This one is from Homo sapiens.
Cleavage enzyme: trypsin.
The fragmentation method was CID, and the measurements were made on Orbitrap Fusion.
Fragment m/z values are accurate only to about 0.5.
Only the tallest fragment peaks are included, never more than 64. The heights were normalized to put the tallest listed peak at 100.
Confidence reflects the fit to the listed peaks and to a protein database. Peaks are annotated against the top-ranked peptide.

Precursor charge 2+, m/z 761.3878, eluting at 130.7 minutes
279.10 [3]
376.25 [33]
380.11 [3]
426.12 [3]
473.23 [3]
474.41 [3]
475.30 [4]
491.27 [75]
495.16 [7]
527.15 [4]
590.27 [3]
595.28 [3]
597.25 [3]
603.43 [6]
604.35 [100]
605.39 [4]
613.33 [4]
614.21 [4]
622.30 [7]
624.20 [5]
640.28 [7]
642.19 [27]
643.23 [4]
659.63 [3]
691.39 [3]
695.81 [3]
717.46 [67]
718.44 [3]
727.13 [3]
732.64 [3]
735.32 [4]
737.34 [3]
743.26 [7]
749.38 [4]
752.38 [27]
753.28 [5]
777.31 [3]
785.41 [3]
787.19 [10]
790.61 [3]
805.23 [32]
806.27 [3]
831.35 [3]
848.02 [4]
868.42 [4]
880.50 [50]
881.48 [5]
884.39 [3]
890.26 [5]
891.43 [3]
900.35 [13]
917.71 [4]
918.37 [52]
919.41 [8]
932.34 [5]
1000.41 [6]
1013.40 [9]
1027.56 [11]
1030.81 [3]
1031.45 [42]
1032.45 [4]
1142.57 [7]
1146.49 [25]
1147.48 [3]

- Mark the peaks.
  b2 279.10, y1 376.25, b3 380.11, y2-H2O 473.23, y2 491.27, b4 495.16, y3 604.35, y3 13C 605.39, a5 614.21, y8++ 622.30, b5-H2O 624.20, b5 642.19, b5 13C 643.23, y4 717.46, y4 13C 718.44, parent-H2O++ 752.38, a6 777.31, b6-H2O 787.19, b6 805.23, b6 13C 806.27, y5 880.50, y5 13C 881.48, b7-H2O 900.35, b7 918.37, b7 13C 919.41, b8-H2O 1013.40, y6 1027.56, b8 1031.45, b8 13C 1032.45, y7 1142.57, b9 1146.49, b9 13C 1147.48

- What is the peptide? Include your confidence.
  YDTDFYILDK[TMT6plex]
ID confidence: 0.99

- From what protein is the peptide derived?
  Aspartate--tRNA ligase, cytoplasmic (DARS1, P14868), residues 384 to 393.

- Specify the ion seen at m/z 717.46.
  Assignment for m/z 717.46: y4, i.e. the last 4 residues (ILDK), charge 1+.

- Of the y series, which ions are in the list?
  y1, y2, y3, y4, y5, y6, y7 and y8.

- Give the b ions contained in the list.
  b2, b3, b4, b5, b6, b7, b8 and b9.